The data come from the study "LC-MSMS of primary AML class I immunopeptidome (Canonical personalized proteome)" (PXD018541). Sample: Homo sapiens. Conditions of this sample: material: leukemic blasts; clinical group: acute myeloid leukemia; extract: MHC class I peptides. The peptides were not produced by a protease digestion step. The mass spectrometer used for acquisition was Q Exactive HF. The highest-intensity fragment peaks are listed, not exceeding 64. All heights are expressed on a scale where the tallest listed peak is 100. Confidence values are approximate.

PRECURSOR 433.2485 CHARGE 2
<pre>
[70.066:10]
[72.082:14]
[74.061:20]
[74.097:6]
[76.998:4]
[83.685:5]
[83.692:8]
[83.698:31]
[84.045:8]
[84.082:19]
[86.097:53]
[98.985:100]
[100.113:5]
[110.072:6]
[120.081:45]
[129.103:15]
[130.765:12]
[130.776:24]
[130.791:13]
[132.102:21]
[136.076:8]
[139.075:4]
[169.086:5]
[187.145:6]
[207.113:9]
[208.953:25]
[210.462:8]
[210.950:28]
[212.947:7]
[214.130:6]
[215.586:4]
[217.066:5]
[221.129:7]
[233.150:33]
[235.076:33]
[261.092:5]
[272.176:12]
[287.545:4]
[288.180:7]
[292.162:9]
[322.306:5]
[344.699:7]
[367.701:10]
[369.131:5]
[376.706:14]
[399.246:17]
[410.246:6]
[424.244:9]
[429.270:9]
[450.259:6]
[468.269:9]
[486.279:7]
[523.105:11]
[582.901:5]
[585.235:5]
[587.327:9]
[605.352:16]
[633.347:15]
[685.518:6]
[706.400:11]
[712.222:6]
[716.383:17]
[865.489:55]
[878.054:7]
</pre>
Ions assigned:
- imm T, 74.061
- imm K-NH3, 84.082
- imm L/I, 86.097
- imm F, 120.081
- y1, 132.102
- b2, 214.130
- y2, 233.150
- b7^2, 367.701
- b4, 399.246
- precursor-H2O^2, 424.244
- b5-H2O, 468.269
- b5, 486.279
- a6, 605.352
- b6, 633.347
- b7-H2O, 716.383
- precursor, 865.489
Ranking:
1. GRGKSFTL (confidence 99%)
PTMs: none; Elemental formula: C38H64N12O11; Intensity explained: 39%; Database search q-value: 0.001